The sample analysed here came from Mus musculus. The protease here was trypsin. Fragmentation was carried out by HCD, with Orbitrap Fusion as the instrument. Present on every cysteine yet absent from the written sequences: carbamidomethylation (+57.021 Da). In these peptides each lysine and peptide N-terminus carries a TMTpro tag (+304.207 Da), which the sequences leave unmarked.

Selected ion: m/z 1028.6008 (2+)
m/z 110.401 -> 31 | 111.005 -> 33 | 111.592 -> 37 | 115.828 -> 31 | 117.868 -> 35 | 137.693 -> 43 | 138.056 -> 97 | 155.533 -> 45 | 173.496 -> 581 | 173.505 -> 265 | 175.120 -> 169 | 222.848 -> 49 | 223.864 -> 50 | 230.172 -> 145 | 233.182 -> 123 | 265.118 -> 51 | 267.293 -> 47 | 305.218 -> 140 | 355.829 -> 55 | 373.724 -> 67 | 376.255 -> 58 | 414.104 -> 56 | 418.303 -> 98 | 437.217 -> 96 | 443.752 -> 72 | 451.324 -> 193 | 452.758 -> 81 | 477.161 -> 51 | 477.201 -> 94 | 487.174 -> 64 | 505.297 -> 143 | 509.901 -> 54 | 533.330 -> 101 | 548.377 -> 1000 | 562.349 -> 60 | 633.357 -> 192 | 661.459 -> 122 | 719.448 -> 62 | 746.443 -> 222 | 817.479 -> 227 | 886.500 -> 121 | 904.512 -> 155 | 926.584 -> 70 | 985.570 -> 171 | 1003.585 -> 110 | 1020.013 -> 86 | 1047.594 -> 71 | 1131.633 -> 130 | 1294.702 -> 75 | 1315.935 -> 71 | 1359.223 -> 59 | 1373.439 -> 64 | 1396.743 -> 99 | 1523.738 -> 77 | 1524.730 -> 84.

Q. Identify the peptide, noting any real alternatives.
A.
1. AEQLASVQYTLPK	confident

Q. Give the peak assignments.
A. internal YT at 265.12 | whole tag at 305.22 | b1 at 376.26 | y1 at 451.32 | b2 at 505.30 | y2 at 548.38 | b3 at 633.36 | y3 at 661.46 | b4 at 746.44 | b5 at 817.48 | b6-H2O at 886.50 | b6 at 904.51 | b7-H2O at 985.57 | b7 at 1003.59 | b8 at 1131.63 | b9 at 1294.70

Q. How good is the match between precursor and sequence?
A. +0.4 ppm, based on a calculated m/z of 1028.6003.